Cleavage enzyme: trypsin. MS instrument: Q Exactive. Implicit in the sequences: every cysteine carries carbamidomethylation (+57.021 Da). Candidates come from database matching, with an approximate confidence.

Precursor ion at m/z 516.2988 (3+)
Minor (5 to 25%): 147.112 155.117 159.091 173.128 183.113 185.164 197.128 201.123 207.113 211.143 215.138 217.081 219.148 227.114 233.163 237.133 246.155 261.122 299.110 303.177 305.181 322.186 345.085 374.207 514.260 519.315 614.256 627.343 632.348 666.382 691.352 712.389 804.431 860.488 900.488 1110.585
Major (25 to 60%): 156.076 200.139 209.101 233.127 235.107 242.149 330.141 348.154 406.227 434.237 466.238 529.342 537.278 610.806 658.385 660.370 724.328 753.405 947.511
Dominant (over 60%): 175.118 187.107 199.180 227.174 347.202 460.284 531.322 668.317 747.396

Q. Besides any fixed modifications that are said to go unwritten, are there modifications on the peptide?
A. No, none to report.

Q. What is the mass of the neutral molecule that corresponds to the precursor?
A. Result 1545.875 Da; calc: (m/z − 1.00728) × 3.

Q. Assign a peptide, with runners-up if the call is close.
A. LILPYSLSEAITAR
Probability correct: 99%

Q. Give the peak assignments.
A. y7 747.396 | y5 531.322 | a2 199.180 | b2 227.174 | y4 460.284 | y3 347.202 | y1 175.118 | int. PYS 348.154 | int. PYS-H2O 330.141 | y6 660.370 | y9 947.511 | y8 860.488 | y2 246.155 | y10 1110.585 | y7(2+) 374.207

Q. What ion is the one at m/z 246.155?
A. Assignment for m/z 246.155: y2, i.e. the last 2 residues (AR), charge 1+.

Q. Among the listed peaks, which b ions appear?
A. b2.

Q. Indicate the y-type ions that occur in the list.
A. y1, y2, y3, y4, y5, y6, y7, y8, y9 and y10.